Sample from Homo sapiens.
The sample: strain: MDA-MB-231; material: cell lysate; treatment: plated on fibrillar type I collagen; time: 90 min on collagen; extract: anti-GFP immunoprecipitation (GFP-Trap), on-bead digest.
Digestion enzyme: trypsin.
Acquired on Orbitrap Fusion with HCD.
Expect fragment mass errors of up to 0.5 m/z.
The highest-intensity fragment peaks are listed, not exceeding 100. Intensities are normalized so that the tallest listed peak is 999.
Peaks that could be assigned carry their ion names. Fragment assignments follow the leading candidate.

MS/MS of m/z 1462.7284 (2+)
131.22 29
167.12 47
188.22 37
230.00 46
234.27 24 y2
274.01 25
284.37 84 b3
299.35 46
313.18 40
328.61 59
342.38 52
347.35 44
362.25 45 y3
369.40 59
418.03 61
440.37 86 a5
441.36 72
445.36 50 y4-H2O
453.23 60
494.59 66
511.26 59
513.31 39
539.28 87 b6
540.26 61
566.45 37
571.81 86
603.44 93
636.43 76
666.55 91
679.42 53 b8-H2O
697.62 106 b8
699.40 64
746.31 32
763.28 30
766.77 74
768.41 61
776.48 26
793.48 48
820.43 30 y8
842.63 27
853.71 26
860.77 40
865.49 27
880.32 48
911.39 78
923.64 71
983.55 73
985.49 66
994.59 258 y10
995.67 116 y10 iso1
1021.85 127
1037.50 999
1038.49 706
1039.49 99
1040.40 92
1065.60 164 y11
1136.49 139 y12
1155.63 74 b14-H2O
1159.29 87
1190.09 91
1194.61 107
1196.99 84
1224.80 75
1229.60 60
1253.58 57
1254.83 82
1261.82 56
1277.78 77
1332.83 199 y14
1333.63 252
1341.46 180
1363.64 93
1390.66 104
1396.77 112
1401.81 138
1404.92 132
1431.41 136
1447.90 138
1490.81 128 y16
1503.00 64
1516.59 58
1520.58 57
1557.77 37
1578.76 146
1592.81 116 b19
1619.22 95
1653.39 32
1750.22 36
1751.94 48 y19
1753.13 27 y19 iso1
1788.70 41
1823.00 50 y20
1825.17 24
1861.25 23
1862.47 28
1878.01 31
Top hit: VLAALAASSGSSSASSSSAPVAASSGQATTQSK
ID confidence: 0.90
Next best: n/a
Modifications: none; Elemental formula: C118H202N36O50; Monoisotopic mass: 2923.4371 Da; Intensity explained: 22%; Bonds covered: 13 of 32; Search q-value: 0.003; From protein: E3 ubiquitin-protein ligase UBR4 (UBR4, Q5T4S7); Protein's organism: Homo sapiens; Observed mass: 2923.442 Da